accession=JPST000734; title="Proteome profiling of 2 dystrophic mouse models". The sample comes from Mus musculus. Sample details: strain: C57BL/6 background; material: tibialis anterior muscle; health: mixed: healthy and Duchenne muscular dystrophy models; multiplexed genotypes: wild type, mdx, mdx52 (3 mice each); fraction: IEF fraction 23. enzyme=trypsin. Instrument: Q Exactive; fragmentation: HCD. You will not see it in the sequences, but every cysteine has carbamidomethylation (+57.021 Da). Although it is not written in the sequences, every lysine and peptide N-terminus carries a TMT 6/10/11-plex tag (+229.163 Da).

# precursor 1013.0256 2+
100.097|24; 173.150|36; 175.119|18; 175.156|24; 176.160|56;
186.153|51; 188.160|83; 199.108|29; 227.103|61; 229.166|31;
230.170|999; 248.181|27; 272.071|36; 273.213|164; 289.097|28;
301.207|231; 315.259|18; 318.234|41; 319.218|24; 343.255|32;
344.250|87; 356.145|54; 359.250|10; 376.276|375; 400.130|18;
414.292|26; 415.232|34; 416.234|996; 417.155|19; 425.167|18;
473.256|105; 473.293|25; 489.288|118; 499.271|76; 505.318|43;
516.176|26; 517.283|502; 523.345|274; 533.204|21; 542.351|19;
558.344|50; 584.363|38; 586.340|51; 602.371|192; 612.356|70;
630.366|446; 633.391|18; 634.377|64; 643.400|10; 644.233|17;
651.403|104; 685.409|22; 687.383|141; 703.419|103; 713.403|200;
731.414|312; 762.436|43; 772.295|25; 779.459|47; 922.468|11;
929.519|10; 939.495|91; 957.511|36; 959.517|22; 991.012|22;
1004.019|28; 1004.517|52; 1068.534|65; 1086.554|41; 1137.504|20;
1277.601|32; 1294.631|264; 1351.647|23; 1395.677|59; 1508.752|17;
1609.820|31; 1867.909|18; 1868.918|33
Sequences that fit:
1) ADTLTPEECQQFK (99%)
Mods: only the fixed ones
Molecular formula: C82[13C]8H143N19[15N]2O29S
Monoisotopic mass: 2024.0290 Da
Intensity explained: 83%
Cleavages seen: 11 of 12
Protein: Septin-7 (Septin7, O55131)
Taxon: Mus musculus
Observed mass: 2024.037 Da
Order not fixed by the main ion series: P6-E7
Annotation:
| m/z | ion |
|---|---|
| 199.108 | int TP |
| 227.103 | int PE |
| 230.170 | tag ion |
| 273.213 | a1 |
| 289.097 | int CQ |
| 301.207 | b1 |
| 356.145 | int PEE |
| 359.250 | y1-NH3 |
| 376.276 | y1 |
| 416.234 | b2 |
| 417.155 | int CQQ |
| 489.288 | a3 |
| 499.271 | b3-H2O |
| 516.176 | int PEEC |
| 517.283 | b3 |
| 523.345 | y2 |
| 602.371 | a4 |
| 612.356 | b4-H2O |
| 630.366 | b4 |
| 633.391 | y3-H2O |
| 634.377 | y3-NH3 |
| 644.233 | int PEECQ |
| 651.403 | y3 |
| 703.419 | a5 |
| 713.403 | b5-H2O |
| 731.414 | b5 |
| 762.436 | y4-NH3 |
| 772.295 | int PEECQQ |
| 779.459 | y4 |
| 922.468 | y5-NH3 |
| 929.519 | a7 |
| 939.495 | y5 |
| 957.511 | b7 |
| 1004.019 | precursor-H2O^2+ |
| 1004.517 | precursor-NH3^2+ |
| 1068.534 | y6 |
| 1086.554 | b8 |
| 1277.601 | y8-NH3 |
| 1294.631 | y8 |
| 1395.677 | y9 |
| 1508.752 | y10 |
| 1609.820 | y11 |